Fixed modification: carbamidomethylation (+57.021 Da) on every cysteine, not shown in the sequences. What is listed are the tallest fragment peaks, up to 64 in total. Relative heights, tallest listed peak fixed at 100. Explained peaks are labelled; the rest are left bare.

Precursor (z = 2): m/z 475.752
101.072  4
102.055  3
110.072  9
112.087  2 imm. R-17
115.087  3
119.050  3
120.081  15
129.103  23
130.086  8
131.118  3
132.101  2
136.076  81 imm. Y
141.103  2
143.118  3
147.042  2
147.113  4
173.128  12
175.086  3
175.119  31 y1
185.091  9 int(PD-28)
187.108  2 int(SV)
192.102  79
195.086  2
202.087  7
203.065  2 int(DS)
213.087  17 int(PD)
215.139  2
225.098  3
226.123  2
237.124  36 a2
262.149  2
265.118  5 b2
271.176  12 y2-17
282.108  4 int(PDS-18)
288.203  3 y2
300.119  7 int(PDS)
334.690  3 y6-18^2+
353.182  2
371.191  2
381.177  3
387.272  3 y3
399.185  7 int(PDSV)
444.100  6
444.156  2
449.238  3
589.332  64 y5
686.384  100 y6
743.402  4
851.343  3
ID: YTPDSVIR
Certainty: very strong
PTMs: none
Chemical formula: C42H67N11O14
Share of listed intensity explained: 64%
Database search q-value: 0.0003
Protein match: ABC transporter permease (FUT82_12470, A0AAE6M8R2)
Measured neutral mass: 949.489 Da

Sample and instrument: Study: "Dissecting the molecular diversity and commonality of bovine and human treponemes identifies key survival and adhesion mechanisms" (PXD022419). Experimental condition: material: cell pellet. Enzyme used for proteolysis: trypsin. Acquisition was done on Q Exactive.